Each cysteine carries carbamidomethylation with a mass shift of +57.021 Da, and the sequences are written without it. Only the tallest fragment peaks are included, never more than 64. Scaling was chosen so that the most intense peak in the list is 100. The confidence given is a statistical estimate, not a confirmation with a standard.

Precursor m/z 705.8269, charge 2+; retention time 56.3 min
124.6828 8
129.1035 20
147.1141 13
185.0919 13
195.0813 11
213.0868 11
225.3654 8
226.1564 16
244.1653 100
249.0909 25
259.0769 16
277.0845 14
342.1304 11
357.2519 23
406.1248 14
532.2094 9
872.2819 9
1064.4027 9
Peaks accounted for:
  147.1141 y1
  244.1653 y2
  357.2519 y3
  277.0845 b2
  406.1248 b3
  129.1035 y1-H2O
  226.1564 y2-H2O
  213.0868 b2-CH4SO
  259.0769 b2-H2O
  342.1304 b3-CH4SO
  249.0909 a2
Possible peptides:
1) M[+15.9949]EEDGTFEVLPK | fairly confident
Calculated mass: 1409.6384 Da
Bond coverage: 5 of 11
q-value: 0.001
Species: Streptococcus pneumoniae
Measured neutral mass: 1409.639 Da

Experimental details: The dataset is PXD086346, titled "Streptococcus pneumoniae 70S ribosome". The sample was prepared from Streptococcus pneumoniae TIGR4. The sample: strain: TIGR4; material: purified 70S ribosome; genotype: wild type; extract: in-gel trypsin digest, three gel slices. Enzymatic digestion was performed using trypsin. These spectra were measured on Q Exactive HF.